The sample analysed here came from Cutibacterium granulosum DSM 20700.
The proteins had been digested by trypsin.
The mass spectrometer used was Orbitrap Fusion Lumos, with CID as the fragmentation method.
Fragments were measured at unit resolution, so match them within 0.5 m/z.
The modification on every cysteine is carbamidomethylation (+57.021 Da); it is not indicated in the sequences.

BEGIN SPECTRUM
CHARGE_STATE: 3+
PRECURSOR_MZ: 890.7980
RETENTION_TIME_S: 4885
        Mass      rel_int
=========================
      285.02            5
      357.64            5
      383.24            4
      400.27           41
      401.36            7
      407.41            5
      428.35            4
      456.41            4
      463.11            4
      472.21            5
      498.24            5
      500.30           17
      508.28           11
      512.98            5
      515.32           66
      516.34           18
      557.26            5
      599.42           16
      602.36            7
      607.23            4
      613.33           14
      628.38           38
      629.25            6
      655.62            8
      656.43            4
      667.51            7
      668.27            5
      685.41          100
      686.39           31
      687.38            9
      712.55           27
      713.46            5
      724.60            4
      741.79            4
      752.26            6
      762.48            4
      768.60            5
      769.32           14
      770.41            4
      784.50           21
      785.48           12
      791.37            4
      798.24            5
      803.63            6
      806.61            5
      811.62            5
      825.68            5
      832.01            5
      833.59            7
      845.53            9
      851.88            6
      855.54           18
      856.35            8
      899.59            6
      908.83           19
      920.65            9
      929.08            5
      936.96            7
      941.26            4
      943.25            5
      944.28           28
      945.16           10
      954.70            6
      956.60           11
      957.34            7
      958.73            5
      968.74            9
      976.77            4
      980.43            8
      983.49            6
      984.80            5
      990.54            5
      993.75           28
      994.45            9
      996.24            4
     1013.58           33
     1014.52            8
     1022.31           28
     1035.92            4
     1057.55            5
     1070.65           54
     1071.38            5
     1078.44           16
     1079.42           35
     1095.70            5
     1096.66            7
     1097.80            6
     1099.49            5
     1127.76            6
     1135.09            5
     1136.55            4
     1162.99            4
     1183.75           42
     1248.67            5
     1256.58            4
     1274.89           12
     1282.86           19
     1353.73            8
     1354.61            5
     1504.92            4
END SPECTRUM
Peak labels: 515.32 [y4] | 628.38 [y5] | 685.41 [y6] | 784.50 [y7] | 855.54 [y8] | 968.74 [y9] | 1079.42 [y20 2+] | 983.49 [b10] | 1096.66 [b11] | 1183.75 [b12] | 1353.73 [b14] | 908.83 [b18 2+] | 944.28 [b19 2+] | 993.75 [b20 2+] | 1022.31 [b21 2+] | 1248.67 [b25 2+] | 498.24 [y4-NH3] | 667.51 [y6-H2O] | 1070.65 [y20-H2O 2+] | 613.33 [a7] | 400.27 [y3 or b5] | 516.34 [y4 isotope] | 629.25 [y5 isotope] | 686.39 [y6 isotope] | 785.48 [y7 isotope] | 856.35 [y8 isotope] | 1097.80 [b11 isotope] | 1354.61 [b14 isotope]
First choice: DGVGAIQENVLSGLADYLAVGIDPQR (99%)
Modified residues: none | Chemical formula: C116H188N32O40 | Precursor error: +2.3 ppm | Intensity explained: 56% | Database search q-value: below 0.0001 | Protein: Tryptophan--tRNA ligase (L860_03625, A0A9X5LTV3) | Species: Cutibacterium granulosum | Order taken from the database: D1-I6, Q7-V10, G13-L14, A15-Y17, D23-Q25